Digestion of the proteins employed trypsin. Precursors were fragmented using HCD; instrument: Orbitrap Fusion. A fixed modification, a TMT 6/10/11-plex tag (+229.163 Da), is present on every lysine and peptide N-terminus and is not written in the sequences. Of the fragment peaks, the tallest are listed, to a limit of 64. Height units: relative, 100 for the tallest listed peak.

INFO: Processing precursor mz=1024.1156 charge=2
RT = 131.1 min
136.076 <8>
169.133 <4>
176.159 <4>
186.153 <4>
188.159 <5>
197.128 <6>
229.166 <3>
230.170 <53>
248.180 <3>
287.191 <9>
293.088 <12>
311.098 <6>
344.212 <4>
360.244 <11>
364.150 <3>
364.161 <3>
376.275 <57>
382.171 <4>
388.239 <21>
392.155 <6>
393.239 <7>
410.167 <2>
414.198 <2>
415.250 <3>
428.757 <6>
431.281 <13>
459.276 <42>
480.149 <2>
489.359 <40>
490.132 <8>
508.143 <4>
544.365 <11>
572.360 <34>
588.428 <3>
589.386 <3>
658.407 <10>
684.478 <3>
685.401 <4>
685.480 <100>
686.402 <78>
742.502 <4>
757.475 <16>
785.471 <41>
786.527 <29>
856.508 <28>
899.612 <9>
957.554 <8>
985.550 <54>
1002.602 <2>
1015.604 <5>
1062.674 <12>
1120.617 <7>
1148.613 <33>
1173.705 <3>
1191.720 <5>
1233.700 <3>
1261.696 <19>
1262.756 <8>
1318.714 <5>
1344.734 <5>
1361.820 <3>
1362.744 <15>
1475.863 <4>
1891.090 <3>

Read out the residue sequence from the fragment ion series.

The neutral mass is 2046.217 Da for the 2+ precursor at m/z 1024.1156.

The y-ion series, read from the C-terminus, with a start of 19.018 (water plus a proton):
y1 376.275: +357.257 = K(+229.16)
y2 489.359: +113.084 = L/I
y3 588.428: +99.069 = V
y4 685.480: +97.052 = P
y5 786.527: +101.047 = T
y6 899.612: +113.085 = L/I
y7 1062.674: +163.062 = Y
y8 1191.720: +129.046 = E
y9 1262.756: +71.036 = A
y10 1361.820: +99.064 = V
y11 1475.863: +114.043 = N
The whole peptide (MH+) lies 571.36 above the last y ion, matching perhaps R + W, after taking off the terminal +229.16 (order unknown)

b-ion ladder, read starting at the N-terminus, from a single proton (1.007):
b1 287.191: +286.184 = G with the terminal +229.16
b2 388.239: +101.048 = T
b3 459.276: +71.037 = A
b4 572.360: +113.084 = L/I
b5 686.402: +114.042 = N
b6 785.471: +99.069 = V
b7 856.508: +71.037 = A
b8 985.550: +129.042 = E
b9 1148.613: +163.063 = Y
b10 1261.696: +113.083 = L/I
b11 1362.744: +101.048 = T

The peptide assignment is GTALNVAEYLTPVLK, for which the calculated mass is 2046.213 Da. The steps do not tell L from I, so the letters chosen there are not shown by the ladders.

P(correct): 99%
Matched peaks: 685.480 y4 | 686.402 b5 | 376.275 y1 | 985.550 b8 | 230.170 tag ion | 459.276 b3 | 785.471 b6 | 489.359 y2 | 572.360 b4 | 1148.613 b9 | 786.527 y5 | 856.508 b7 | 388.239 b2 | 1261.696 b10 | 757.475 a6 | 1362.744 b11 | 431.281 a3 | 1062.674 y7 | 360.244 a2 | 544.365 a4 | 658.407 a5 | 899.612 y6 | 287.191 b1 | 136.076 imm Y | 957.554 a8 | 1262.756 y9 | 1120.617 a9 | 197.128 internal-PV | 1015.604 p-NH3^2+ | 1191.720 y8 | 1344.734 b11-H2O | 169.133 internal-PV-CO | 1475.863 y11 | 588.428 y3 | 1361.820 y10 | 1233.700 a10 | 364.150 internal-AEY | 1173.705 y8-H2O | 414.198 internal-NVAE